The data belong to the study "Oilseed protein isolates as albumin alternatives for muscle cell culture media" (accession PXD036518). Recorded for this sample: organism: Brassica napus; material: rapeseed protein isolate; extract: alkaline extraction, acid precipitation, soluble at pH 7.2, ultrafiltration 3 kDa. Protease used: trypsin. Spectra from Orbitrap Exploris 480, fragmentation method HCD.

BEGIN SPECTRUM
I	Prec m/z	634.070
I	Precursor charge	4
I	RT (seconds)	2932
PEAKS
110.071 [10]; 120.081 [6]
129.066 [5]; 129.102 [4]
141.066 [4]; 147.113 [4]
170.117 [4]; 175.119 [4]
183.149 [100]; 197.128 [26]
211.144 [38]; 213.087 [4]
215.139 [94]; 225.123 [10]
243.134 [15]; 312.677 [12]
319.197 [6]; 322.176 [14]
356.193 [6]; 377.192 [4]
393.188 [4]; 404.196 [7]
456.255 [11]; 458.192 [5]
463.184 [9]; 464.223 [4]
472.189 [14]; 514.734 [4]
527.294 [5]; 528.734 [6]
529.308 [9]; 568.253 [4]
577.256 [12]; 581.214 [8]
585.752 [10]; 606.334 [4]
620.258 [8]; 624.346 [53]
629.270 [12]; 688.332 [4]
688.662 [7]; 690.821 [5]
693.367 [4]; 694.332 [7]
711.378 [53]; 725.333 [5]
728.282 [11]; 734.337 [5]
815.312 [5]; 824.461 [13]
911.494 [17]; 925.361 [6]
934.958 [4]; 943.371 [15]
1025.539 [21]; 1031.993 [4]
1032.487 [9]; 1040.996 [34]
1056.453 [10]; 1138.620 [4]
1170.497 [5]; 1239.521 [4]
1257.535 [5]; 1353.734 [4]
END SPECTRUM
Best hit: ELPLPN[Deamidated]AC[Carbamidomethyl]HFSQINSLSPAHATK 70%; alternatively ELPLPNAC[Carbamidomethyl]HFSQINSLSPAHATK isolated at M+1 25%
The 1 Da shift has two readings: isotope or deamidation.
Neutral mass: 2532.251 Da
Assigned peaks for the leading candidate: 110.071: imm H; 120.081: imm F; 129.102: y1-H2O; 147.113: y1; 183.149: LP-CO internal; 211.144: LP internal; 213.087: PN[Deamidated] internal; 215.139: a2; 225.123: b2-H2O; 243.134: b2; 312.677: y6++; 319.197: y3; 322.176: b3-H2O; 356.193: y7++; 377.192: PAHA internal; 393.188: SPAH internal; 456.255: y4; 527.294: y5; 581.214: PN[Deamidated]AC[Carbamidomethyl]H internal; 606.334: y6-H2O; 624.346: y6; 693.367: y7-H2O; 694.332: y19+++; 711.378: y7; 728.282: PN[Deamidated]AC[Carbamidomethyl]HF internal; 824.461: y8; 911.494: y9; 934.958: y17++; 1025.539: y10; 1031.993: y19-H2O++; 1032.487: y19-NH3++; 1040.996: y19++; 1138.620: y11